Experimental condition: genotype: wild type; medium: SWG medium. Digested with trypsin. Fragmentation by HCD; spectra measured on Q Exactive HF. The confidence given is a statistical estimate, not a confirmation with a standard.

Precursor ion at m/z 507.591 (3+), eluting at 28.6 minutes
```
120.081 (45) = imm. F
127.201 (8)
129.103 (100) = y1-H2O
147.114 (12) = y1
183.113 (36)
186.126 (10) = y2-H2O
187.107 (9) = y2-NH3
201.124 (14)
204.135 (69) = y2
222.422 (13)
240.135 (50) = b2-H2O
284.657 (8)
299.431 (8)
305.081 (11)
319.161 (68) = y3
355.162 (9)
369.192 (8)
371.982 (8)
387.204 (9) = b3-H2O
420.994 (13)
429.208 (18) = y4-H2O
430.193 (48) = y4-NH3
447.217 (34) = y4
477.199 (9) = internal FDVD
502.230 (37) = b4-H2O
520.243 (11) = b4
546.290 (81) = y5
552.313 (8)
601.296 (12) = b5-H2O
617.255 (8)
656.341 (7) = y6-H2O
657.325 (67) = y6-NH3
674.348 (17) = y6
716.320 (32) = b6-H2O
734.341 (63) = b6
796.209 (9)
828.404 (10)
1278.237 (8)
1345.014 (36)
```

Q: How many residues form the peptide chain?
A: Peptide length = 13 residues.

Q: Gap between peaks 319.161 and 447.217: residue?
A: The step is 128.056; glutamine (Q) has residue mass 128.059 and matches it.

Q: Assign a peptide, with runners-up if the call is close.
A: EKFDVDIQVQDGK 99%

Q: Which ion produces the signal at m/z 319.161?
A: mz=319.161; ion=y3; description=the last 3 residues (DGK), charge 1+

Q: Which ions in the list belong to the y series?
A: y1, y2, y3, y4, y5 and y6.

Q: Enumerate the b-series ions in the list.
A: b4 and b6.

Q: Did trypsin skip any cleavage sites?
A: Count: 1. Location: after K2.